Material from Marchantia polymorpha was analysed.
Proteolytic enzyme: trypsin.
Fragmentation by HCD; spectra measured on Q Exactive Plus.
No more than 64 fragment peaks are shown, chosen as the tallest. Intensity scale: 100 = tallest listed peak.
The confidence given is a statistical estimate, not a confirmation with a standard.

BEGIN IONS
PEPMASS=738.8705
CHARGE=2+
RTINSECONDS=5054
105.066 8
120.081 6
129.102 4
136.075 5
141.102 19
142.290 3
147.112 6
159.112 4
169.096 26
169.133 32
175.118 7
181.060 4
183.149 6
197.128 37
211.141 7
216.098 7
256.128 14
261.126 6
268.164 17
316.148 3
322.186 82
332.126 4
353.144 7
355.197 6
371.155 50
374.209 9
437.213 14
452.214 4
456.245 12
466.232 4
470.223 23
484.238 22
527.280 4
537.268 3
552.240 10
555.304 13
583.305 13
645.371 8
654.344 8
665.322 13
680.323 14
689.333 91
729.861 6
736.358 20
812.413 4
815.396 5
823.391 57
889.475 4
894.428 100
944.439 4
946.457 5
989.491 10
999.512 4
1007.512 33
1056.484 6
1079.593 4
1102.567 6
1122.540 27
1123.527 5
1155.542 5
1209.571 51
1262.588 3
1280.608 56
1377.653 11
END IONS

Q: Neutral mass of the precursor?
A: 1475.726 Da, which is the difference m/z − 1.00728 multiplied by 2.

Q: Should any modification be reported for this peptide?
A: No, there is none to report.

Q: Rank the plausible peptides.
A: VPASDIASAIDDFR
Confidence: 99%
Could also be: none close

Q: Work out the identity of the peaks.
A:
| m/z | ion |
|---|---|
| 175.118 | y1 |
| 322.186 | y2 |
| 437.213 | y3 |
| 552.240 | y4 |
| 665.322 | y5 |
| 736.358 | y6 |
| 823.391 | y7 |
| 894.428 | y8 |
| 1007.512 | y9 |
| 1122.540 | y10 |
| 1209.571 | y11 |
| 1280.608 | y12 |
| 1377.653 | y13 |
| 689.333 | y13++ |
| 197.128 | b2 |
| 268.164 | b3 |
| 355.197 | b4 |
| 470.223 | b5 |
| 583.305 | b6 |
| 654.344 | b7 |
| 812.413 | b9 |
| 1155.542 | b12 |
| 1262.588 | y12-H2O |
| 680.323 | y13-H2O++ |
| 452.214 | b5-H2O |
| 169.133 | a2 |
| 729.861 | precursor-H2O++ |
| 141.102 | PA-CO internal |
| 169.096 | PA internal |
| 256.128 | PAS internal |
| 316.148 | SDI internal |
| 371.155 | PASD internal |
| 484.238 | PASDI internal |
| 120.081 | immonium F |

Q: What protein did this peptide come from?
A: RCK N-terminal domain-containing protein (MARPO_0055s0072, A0A2R6WVD4), residues 1254 to 1267.

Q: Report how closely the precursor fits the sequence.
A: Calculation gives m/z 738.8701, hence an error of +0.6 ppm.